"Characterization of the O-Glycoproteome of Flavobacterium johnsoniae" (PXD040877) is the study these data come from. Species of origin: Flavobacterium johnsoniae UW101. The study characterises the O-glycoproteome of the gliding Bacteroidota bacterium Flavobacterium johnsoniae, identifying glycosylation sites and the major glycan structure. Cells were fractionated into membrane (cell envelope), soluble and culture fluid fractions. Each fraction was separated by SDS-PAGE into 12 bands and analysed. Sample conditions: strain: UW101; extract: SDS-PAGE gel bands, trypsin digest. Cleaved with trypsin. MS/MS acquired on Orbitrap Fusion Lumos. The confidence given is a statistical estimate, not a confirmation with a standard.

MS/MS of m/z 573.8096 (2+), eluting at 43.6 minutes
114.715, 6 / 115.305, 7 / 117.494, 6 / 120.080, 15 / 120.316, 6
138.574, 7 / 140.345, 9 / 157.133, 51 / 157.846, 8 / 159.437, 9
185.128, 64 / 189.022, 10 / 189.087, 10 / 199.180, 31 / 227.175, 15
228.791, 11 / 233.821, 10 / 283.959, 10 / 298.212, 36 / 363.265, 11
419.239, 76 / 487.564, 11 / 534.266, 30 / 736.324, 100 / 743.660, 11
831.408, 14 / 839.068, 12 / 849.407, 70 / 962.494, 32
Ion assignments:
419.239 → y3
534.266 → y4
736.324 → y6
849.407 → y7
962.494 → y8
185.128 → b2
298.212 → b3
157.133 → a2
199.180 → LL-CO internal
227.175 → LL internal
120.080 → immonium F
Candidates: {"ALLISDDPFR": 0.99}
Theoretical neutral mass: 1145.6081 Da
Error: -3.0 ppm
Bond coverage: 5 of 9
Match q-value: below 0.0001
Organism: Flavobacterium johnsoniae